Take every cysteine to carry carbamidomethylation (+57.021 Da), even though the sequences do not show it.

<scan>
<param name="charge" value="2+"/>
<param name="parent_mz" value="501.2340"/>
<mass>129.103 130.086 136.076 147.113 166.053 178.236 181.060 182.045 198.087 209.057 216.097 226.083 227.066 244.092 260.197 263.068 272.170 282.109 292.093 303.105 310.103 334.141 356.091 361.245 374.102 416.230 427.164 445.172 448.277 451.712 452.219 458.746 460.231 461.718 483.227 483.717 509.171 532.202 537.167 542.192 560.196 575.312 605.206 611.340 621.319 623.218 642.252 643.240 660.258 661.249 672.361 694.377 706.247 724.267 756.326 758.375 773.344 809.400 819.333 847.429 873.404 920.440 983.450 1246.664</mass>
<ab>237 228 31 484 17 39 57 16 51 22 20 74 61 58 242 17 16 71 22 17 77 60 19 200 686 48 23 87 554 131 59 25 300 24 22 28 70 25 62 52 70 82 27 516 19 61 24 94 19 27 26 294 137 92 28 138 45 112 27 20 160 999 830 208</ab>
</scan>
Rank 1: QDM(+15.99)YSTLK
Est. probability: 0.99
Formula: C42H68N10O16S
Monoisotopic mass: 1000.4535 Da
Precursor mass error: -0.1 ppm
Matched intensity: 52%
Species: Trichoplusia ni
Stretches of unproven order: none
Peak annotations: y1 147.113 | y2 260.197 | y3 361.245 | y4 448.277 | y5 611.340 | y6 758.375 | y7 873.404 | b2 244.092 | y1-H2O 129.103 | y1-NH3 130.086 | y6-CH4SO 694.377 | y7-CH4SO 809.400 | b2-H2O 226.083 | b2-NH3 227.066 | b3-NH3 374.102 | b4-NH3 537.167 | b5-H2O 623.218 | b6-H2O 724.267 | a2 216.097 | int(DM(+15.99)) 263.068 | immonium Y 136.076

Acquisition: Species listed for the study: Spodoptera frugiperda and Trichoplusia ni. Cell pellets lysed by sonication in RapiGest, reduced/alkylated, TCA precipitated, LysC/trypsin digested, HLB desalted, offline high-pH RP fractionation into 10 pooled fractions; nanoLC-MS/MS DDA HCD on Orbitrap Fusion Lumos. The sample: strain: High Five; material: cells; extract: tryptic peptides, high pH reversed-phase prefractionated; method: MaxQuant Andromeda peak list, HCD FTMS. For digestion, trypsin was used. Fragment peaks have been charge-reduced to 1+ wherever their charge could be determined.